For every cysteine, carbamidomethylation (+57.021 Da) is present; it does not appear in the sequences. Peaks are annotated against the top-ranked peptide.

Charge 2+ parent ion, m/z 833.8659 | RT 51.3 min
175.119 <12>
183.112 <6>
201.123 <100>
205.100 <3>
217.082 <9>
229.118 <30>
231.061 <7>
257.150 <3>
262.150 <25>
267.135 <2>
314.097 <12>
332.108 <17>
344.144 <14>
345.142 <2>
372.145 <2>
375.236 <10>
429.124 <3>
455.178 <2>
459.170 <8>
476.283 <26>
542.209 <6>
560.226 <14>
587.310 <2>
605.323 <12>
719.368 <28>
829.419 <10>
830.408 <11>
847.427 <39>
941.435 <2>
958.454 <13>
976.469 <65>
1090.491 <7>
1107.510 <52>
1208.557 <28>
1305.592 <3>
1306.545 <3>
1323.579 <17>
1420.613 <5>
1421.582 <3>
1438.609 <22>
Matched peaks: 175.119 y1; 201.123 a2; 217.082 internal-DT; 229.118 b2; 231.061 internal-DD; 262.150 y2; 314.097 internal-DDT-H2O; 332.108 internal-DDT; 344.144 b3; 345.142 internal-NET; 375.236 y3; 459.170 b4; 476.283 y4; 542.209 b5-H2O; 560.226 b5; 587.310 y5-H2O; 605.323 y5; 719.368 y6; 829.419 y7-H2O; 830.408 y7-NH3; 847.427 y7; 958.454 y8-H2O; 976.469 y8; 1090.491 y9-NH3; 1107.510 y9; 1208.557 y10; 1306.545 y11-NH3; 1323.579 y11; 1420.613 y12-H2O; 1421.582 y12-NH3; 1438.609 y12
Shortlist:
1. DLDDTMEQNETLSR: very strong
Calculated monoisotopic mass: 1665.7152 Da | Precursor mass error: +1.2 ppm | Bond coverage: 12 of 13 | Source protein: Myosin motor domain-containing protein (DPMN_026642, A0A9D4RDQ0) | Location: 1799-1812 | Species: Dreissena polymorpha | Residues the ladder does not order: D1-L2

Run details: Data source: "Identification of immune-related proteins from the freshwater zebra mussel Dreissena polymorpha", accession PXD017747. Sample species: Dreissena polymorpha. The study looks for immune proteins of the zebra mussel Dreissena polymorpha by exposing pooled hemolymph ex vivo for 4 h to the protozoan Cryptosporidium parvum or to RNA poly I:C (a virus mimic), against unexposed controls. Hemocytes and plasma were analysed separately by label-free shotgun proteomics, with five replicates per condition and compartment. Peptides were produced with trypsin as the protease. MS used: Q Exactive HF.